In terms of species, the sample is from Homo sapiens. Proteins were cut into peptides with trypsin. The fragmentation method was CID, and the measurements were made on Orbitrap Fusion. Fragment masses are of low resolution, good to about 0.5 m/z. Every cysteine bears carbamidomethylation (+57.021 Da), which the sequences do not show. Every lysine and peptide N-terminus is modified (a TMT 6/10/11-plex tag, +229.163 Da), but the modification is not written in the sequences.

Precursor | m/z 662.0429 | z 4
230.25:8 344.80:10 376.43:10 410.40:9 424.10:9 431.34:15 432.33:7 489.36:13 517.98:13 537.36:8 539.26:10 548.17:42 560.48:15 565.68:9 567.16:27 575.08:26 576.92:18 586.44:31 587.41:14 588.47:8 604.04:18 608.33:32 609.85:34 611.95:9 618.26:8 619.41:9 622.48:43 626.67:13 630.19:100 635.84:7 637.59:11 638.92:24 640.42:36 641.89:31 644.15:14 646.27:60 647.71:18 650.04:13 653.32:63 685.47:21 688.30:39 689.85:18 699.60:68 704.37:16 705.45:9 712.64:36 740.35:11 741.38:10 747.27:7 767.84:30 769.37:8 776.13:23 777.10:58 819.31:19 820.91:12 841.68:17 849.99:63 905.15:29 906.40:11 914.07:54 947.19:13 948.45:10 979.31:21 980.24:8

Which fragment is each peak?
747.27 y_8+, 575.08 y_13++, 638.92 y_14++ +Q, 712.64 y_15++ +M[+15.9949], 849.99 y_17++ +M[+15.9949]Q, 567.16 y_17+++, 914.07 y_18++ +Q, 609.85 y_18+++, 979.31 y_19++ +M, 653.32 y_19+++, 489.36 b_2+ +MQ, 560.48 b_3+ +A, 688.30 b_4+ +Q, 819.31 b_5+ +M, 537.36 y_12-H2O++, 517.98 y_11++ or y_16+++

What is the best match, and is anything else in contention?
MQAQMQM[+15.9949]QM[+15.9949]QGGDGDGGALGHHV [95%]

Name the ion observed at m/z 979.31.
The identity of the m/z 979.31 peak is y_19++: the last 19 residues (MQMQMQGGDGDGGALGHHV), charge 2+.

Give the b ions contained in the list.
b2, b3, b4 and b5.

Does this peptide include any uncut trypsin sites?
No missed sites.

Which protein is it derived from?
Septin-2 (SEPTIN2, Q15019), residues 339 to 361.